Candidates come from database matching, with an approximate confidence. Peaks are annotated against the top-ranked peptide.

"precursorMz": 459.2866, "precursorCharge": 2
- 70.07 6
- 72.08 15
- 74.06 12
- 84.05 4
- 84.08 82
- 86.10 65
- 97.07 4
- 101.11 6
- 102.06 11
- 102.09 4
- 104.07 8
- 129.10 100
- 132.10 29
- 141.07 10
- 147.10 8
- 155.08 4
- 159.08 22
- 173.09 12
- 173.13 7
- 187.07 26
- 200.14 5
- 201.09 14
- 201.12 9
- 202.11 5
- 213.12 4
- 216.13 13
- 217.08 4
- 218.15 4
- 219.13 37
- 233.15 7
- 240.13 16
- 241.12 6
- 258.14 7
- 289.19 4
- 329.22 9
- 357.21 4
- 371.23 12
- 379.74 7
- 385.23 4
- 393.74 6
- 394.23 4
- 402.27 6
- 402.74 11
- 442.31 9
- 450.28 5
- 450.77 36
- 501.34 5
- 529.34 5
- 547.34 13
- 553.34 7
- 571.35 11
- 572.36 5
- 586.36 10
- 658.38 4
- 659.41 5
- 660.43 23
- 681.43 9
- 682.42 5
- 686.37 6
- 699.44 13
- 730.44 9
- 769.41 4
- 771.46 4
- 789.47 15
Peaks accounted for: K-NH3 immonium (84.08), L/I immonium (86.10), y2+ (219.13), p-NH3++ (450.77), y1+ (132.10), y6+ (660.43), b2-H2O+ (240.13), y7+ (789.47), y5+ (547.34), int SK (216.13), b6+ (699.44), b3+ (371.23), E immonium (102.06), b5+ (586.36), y2-H2O+ (201.12), int ISK (329.22), b6-H2O+ (681.43), b2+ (258.14), b7++ (393.74), a1+ (101.11), b2-NH3+ (241.12), p-H2O++ (450.28), b6-NH3+ (682.42), y5-H2O+ (529.34), E-H2O immonium (84.05), y7-H2O+ (771.46), b7-NH3++ (385.23)
Interpretation: KEISKISL, near certain, 99%
Modified residues: none | Matched intensity: 54% | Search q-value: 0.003 | Source protein: Structural maintenance of chromosomes protein 4 (SMC4, Q9NTJ3) | Position in protein: 1037-1044 | Order not fixed by the main ion series: S4-K5

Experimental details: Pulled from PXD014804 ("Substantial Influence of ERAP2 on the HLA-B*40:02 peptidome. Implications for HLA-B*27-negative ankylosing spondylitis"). The biological material was derived from Homo sapiens. Conditions of this sample: strain: HMy2.C1R transfected with HLA-B*40:02; material: B lymphoblastoid cells; extract: HLA class I-bound peptides (W6/32 immunoaffinity, acid elution). Enzyme: none (no digestion step). MS2 spectra: HCD, acquired on Q Exactive.